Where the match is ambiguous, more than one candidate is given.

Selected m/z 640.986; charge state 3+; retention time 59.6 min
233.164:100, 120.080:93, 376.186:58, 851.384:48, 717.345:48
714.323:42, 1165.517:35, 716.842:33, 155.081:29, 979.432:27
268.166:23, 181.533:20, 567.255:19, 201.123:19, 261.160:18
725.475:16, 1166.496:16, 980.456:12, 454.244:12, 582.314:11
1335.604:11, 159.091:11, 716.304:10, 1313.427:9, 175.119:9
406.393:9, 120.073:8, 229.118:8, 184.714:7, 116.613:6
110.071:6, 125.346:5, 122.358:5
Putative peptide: FIDLPGLWQHFSMSSR [near certain]
Elemental formula: C89H129N23O23S
Monoisotopic mass: 1919.9352 Da
Bonds covered: 9 of 15
Protein match: Glutamine synthetase (glnA, A0A564ZKI3)
Position in protein: 22-37
Order not shown by the fragments: F1-I2, P5-L7, S12-S15
Fragment assignments: {"110.071": "H immonium", "120.080": "F immonium", "155.081": "int PG", "159.091": "W immonium", "175.119": "y1", "201.123": "int ID-CO", "229.118": "int ID", "233.164": "a2", "261.160": "b2", "268.166": "int LPG", "376.186": "b3", "454.244": "int PGLW", "567.255": "y5", "714.323": "y6", "716.842": "y12++", "717.345": "y12++ 13C", "851.384": "y7", "979.432": "y8", "1165.517": "y9"}

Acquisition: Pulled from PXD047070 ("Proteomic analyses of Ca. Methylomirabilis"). Sample species: Methylomirabilis (SeqCode). Proteomic profiling of a bioreactor enrichment culture of Candidatus Methylomirabilis performing methane-dependent complete denitrification. Per the protocol, three biological replicates were sampled at the enrichment stage (day 380) and at the purification stage (day 1330); only one run is deposited. Enzyme: trypsin. Fragmentation was carried out by HCD.